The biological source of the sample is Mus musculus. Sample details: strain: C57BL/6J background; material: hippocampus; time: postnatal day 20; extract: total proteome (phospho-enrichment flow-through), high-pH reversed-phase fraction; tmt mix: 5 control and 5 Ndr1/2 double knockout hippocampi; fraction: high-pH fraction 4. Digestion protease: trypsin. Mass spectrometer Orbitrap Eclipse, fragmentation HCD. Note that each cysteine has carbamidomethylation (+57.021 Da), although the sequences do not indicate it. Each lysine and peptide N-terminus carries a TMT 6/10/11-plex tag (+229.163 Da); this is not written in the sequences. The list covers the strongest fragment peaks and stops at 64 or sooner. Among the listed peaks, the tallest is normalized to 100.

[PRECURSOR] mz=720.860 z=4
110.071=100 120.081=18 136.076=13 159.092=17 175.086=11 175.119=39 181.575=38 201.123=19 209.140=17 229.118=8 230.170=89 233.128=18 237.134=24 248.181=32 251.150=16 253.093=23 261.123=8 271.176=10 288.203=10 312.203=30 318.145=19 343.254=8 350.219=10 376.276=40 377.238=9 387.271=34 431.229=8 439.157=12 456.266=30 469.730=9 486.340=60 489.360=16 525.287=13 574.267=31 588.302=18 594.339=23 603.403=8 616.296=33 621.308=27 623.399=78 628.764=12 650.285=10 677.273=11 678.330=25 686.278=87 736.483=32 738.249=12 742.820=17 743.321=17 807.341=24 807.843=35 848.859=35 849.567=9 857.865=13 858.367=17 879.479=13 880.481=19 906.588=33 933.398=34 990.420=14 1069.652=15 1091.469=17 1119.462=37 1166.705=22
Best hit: PECW[Oxidation]DGEHDIETPYGLLHVVIR
Probability: 75%
Peaks accounted for:
110.071=100(imm H) 120.081=18(?) 136.076=13(imm Y) 159.092=17(imm W) 175.086=11(?) 175.119=39(y1) 181.575=38(?) 201.123=19(internal-DI-CO) 209.140=17(internal-HV-CO) 229.118=8(internal-DI) 230.170=89(cleaved tag) 233.128=18(internal-PY-CO) 237.134=24(internal-HV) 248.181=32(?) 251.150=16(internal-LH) 253.093=23(internal-HD) 261.123=8(internal-PY) 271.176=10(y2-NH3) 288.203=10(y2) 312.203=30(y5++) 318.145=19(internal-PYG) 343.254=8(?) 350.219=10(internal-LHV) 376.276=40(?) 377.238=9(?) 387.271=34(y3) 431.229=8(internal-PYGL) 439.157=12(internal-DGEH) 456.266=30(b2) 469.730=9(?) 486.340=60(y4) 489.360=16(?) 525.287=13(?) 574.267=31(?) 588.302=18(a3) 594.339=23(?) 603.403=8(?) 616.296=33(b3) 621.308=27(?) 623.399=78(y5) 628.764=12(b8++) 650.285=10(?) 677.273=11(b9-H2O++) 678.330=25(?) 686.278=87(b9++) 736.483=32(y6) 738.249=12(?) 742.820=17(b10++) 743.321=17(b10++ isotope) 807.341=24(b11++) 807.843=35(b11++ isotope) 848.859=35(b12-H2O++) 849.567=9(y7) 857.865=13(b12++) 858.367=17(b12++ isotope) 879.479=13(?) 880.481=19(?) 906.588=33(y8) 933.398=34(b5) 990.420=14(b6) 1069.652=15(y9) 1091.469=17(a7) 1119.462=37(b7) 1166.705=22(y10)